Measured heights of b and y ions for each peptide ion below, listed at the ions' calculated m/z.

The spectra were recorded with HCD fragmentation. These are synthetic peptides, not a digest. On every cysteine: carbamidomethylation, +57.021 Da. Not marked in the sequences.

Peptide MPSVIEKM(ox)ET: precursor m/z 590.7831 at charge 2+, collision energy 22
- 525.2628;1000 (y9++)
- 531.2539;640 (b9++)
- 766.3651;430 (y6)
- 952.4656;280 (y8)
- 653.2811;240 (y5)
- 1049.5183;190 (y9)
- 415.2010;180 (b4)
- 229.1005;150 (b2)
- 528.2850;130 (b5)
- 524.2385;120 (y4)
- 865.4335;110 (y7)
- 316.1326;100 (b3)
- 657.3276;80 (b6)
- 785.4226;80 (b7)
- 932.4580;70 (b8)
- 396.1435;60 (y3)
- 476.7364;60 (y8++)
- 120.0655;50 (y1)
- 1061.5006;50 (b9)
- 249.1081;40 (y2)
- 383.6862;30 (y6++)
- 466.7326;20 (b8++)

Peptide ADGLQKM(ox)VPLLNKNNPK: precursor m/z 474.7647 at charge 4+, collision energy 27
- 570.6625;1000 (y15+++)
- 519.3087;850 (y9++)
- 609.0049;690 (y16+++)
- 187.0713;240 (b2)
- 346.5416;120 (y9+++)
- 470.7823;120 (y8++)
- 714.3893;110 (y6)
- 568.8430;100 (y10++)
- 147.1128;90 (y1)
- 244.1656;90 (y2)
- 471.2745;80 (y12+++)
- 475.6025;80 (b13+++)
- 827.4734;80 (y7)
- 380.6866;70 (b7++)
- 414.2403;70 (y7++)
- 513.9607;70 (y13+++)
- 551.6554;60 (y14+++)
- 244.0928;50 (b3)
- 472.2514;50 (y4)
- 613.3304;50 (b6)
- 642.3607;50 (y11++)
- 706.4081;50 (y12++)
- 760.3658;50 (b7)
- 357.6983;40 (y6++)
- 600.3464;40 (y5)
- 770.4374;30 (y13++)
- 1037.6102;30 (y9)
- 357.1768;20 (b4)
- 358.2085;20 (y3)
- 940.5574;20 (y8)
- 430.2207;10 (b8++)
- 485.2354;10 (b5)
- 859.4342;10 (b8)

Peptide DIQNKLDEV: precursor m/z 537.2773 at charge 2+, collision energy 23
- 845.4363;1000 (y7)
- 229.1183;920 (b2)
- 827.4258;740 (b7)
- 956.4683;700 (b8)
- 717.3777;620 (y6)
- 423.2218;420 (y7++)
- 118.0863;390 (y1)
- 414.2165;350 (b7++)
- 478.7378;220 (b8++)
- 357.1768;210 (b3)
- 712.3988;180 (b6)
- 599.3148;130 (b5)
- 247.1288;120 (y2)
- 362.1558;90 (y3)
- 603.3348;80 (y5)
- 471.2198;50 (b4)
- 475.2399;40 (y4)
- 479.7638;40 (y8++)

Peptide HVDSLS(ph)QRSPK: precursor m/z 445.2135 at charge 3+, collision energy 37
- 237.1346;1000 (b2)
- 147.1128;670 (y1)
- 439.1936;450 (b4)
- 244.1656;280 (y2)
- 487.2987;230 (y4)
- 352.1616;210 (b3)
- 615.3573;160 (y5)

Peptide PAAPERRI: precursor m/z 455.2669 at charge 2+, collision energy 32
- 169.0972;1000 (b2)
- 240.1343;560 (b3)
- 444.3041;360 (y3)
- 812.4737;280 (y7)
- 389.7196;240 (b7++)
- 466.2296;230 (b5)
- 335.7034;170 (y5++)
- 741.4366;170 (y6)

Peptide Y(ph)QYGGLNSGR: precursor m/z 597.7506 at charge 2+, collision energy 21
- 823.4057;1000 (y8)
- 372.0955;790 (b2)
- 660.3423;700 (y7)
- 535.1588;230 (b3)
- 433.2154;170 (y4)
- 603.3209;170 (y6)
- 319.1725;80 (y3)
- 762.2858;80 (b6)
- 476.2358;60 (y9++)
- 232.1404;50 (y2)
- 546.2994;50 (y5)
- 592.1803;50 (b4)
- 649.2018;30 (b5)
- 876.3287;30 (b7)
- 412.2065;20 (y8++)
- 963.3608;20 (b8)
- 175.1190;10 (y1)

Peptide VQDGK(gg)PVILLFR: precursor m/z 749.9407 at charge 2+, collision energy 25
- 857.5607;1000 (y7)
- 642.3206;430 (b5)
- 1271.7471;280 (y10)
- 228.1343;160 (b2)
- 636.3771;140 (y10++)
- 1156.7201;130 (y9)
- 548.3555;110 (y4)
- 343.1612;80 (b3)
- 700.4064;80 (y11++)
- 435.2714;60 (y3)
- 661.4396;60 (y5)
- 951.5258;60 (b8)
- 322.1874;40 (y2)
- 1064.6099;40 (b9)
- 175.1190;30 (y1)
- 578.8637;30 (y9++)
- 838.4418;30 (b7)
- 1099.6986;30 (y8)
- 400.1827;20 (b4)
- 550.3530;20 (y8++)
- 1177.6940;20 (b10)
- 760.5080;10 (y6)
- 1324.7623;10 (b11)

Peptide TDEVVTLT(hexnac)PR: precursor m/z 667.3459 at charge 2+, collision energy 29
- 889.4989;1000 (y6)
- 346.1245;870 (b3)
- 790.4305;800 (y5)
- 217.0819;500 (b2)
- 445.1929;480 (b4)
- 576.2988;300 (y3)
- 689.3828;230 (y4)
- 988.5673;230 (y7)
- 272.1717;170 (y2)
- 175.1190;160 (y1)
- 1117.6100;110 (y8)
- 544.2613;100 (b5)
- 645.3090;30 (b6)